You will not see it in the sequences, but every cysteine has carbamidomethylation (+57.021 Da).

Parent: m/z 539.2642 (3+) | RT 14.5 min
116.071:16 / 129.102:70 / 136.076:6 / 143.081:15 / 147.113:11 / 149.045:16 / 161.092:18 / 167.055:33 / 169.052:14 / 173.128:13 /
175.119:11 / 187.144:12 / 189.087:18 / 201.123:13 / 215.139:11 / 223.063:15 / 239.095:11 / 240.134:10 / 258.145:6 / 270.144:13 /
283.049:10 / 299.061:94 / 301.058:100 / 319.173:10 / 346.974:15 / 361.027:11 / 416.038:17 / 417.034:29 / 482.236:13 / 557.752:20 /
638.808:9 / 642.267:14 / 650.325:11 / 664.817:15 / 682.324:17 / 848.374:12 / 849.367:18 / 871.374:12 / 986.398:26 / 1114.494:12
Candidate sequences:
1) STVTIKDTQCYSGR [0.99]
PTMs: only the fixed ones | Calculated monoisotopic mass: 1614.7672 Da | Precursor mass error: +2.2 ppm | Explained intensity: 24% | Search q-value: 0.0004 | Observed mass: 1614.771 Da
Fragment ions: immonium Y = 136.076; a2 = 161.092; y1 = 175.119; b2 = 189.087; b3-18 = 270.144; y3 = 319.173; y4 = 482.236; y9^2 = 557.752; y5 = 642.267; y11^2 = 664.817; y7 = 871.374; y8 = 986.398; y9 = 1114.494

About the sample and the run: Sample source (organism): Roseburia intestinalis L1-82. Recorded for this sample: strain: L1-82; genome: PRJNA30005; medium: YCFA with 0.5% acetylated galactoglucomannan; time: mid-exponential phase. The digestion used trypsin. Acquired on Q Exactive with HCD.